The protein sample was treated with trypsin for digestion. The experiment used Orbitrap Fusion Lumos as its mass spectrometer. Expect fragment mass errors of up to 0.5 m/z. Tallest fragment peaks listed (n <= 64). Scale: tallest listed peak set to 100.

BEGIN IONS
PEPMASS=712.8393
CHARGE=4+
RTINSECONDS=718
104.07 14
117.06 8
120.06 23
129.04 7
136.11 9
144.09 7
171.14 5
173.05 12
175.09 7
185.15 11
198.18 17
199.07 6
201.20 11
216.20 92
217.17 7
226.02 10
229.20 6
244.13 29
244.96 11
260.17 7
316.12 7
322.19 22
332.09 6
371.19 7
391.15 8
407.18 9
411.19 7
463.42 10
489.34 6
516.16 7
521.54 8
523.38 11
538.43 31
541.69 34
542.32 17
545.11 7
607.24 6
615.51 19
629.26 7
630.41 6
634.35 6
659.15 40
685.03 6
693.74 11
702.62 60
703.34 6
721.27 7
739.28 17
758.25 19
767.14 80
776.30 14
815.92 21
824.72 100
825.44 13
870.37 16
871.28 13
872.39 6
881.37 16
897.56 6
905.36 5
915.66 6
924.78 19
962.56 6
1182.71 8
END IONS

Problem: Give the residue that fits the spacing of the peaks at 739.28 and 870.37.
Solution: The separation is 131.09, consistent with methionine (M) at residue mass 131.04.

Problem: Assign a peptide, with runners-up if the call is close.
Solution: SGALGHSEMMSLDESSFPALELNNRR
Probability: 99%

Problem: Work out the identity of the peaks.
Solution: y14^2 = 824.72; b3 = 216.20; y13^2 or b15^2 = 767.14; y12^2 = 702.62; b13^2 or y11^2 = 659.15; imm. F = 120.06; y10^2 = 615.51; y16^2 = 924.78; b8 = 739.28; b3-H2O = 198.18; b9 = 870.37; y15^2 = 881.37; imm. M = 104.07; y20^3 = 776.30; b6 = 523.38; a2 = 117.06; b8-H2O = 721.27; y1 = 175.09; y7-NH3 = 897.56

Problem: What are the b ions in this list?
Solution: b3, b6, b8 and b9.